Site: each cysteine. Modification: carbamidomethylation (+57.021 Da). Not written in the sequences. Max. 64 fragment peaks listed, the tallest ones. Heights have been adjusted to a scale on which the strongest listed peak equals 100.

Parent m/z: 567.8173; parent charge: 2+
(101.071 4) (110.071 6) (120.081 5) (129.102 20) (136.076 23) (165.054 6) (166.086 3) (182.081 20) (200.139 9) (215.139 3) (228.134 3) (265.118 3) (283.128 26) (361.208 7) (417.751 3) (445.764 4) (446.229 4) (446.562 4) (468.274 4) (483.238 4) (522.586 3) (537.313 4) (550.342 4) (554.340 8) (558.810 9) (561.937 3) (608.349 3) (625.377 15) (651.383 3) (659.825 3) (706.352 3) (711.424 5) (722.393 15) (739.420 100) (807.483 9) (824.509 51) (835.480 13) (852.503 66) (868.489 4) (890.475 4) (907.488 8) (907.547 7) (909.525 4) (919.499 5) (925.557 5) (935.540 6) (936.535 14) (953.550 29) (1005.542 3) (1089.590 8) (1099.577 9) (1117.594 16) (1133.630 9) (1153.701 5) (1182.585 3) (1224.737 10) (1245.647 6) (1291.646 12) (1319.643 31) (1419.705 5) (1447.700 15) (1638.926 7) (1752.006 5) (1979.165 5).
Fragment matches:
  182.08 y1+ +Y
  283.13 y2+ +T
  554.34 b5+
  625.38 b6+ +A
  739.42 b7+ +N
  852.50 b8+ +L
  953.55 b9+ +T
  265.12 y2-H2O+
  537.31 b5-NH3+
  608.35 b6-NH3+
  722.39 b7-NH3+
  361.21 b7-H2O++
  835.48 b8-NH3+
  417.75 b8-H2O++
  935.54 b9-H2O+
  468.27 b9-H2O++
  101.07 a1+
  711.42 a7+
  824.51 a8+
  925.56 a9+
  558.81 precursor-H2O++
  200.14 NL-CO internal
  215.14 LT internal
  228.13 NL internal
  136.08 Y immonium
Call: QGRLVANLTY, probability 99%
Chemical formula: C50H83N15O15; Calculated mass: 1133.6193 Da; Error: +0.7 ppm; Bond coverage: 5 of 9; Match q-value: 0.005; From protein: Integrin alpha-L (ITGAL, P20701); Residues: 664-673; Observed mass: 1133.620 Da; Order taken from the database: Q1-V5

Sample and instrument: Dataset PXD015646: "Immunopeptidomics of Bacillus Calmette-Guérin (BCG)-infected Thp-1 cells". Sample conditions: organism: Homo sapiens infected with Mycobacterium bovis BCG; strain: THP-1; material: macrophage-like cells (PMA-differentiated); treatment: infection with BCG-GFP; extract: HLA class I-bound peptides (W6/32 immunoprecipitation); fraction: pooled odd HPLC fractions. Peptides analyzed as is, no protease digest. What were the spectra measured on? Orbitrap Fusion Lumos.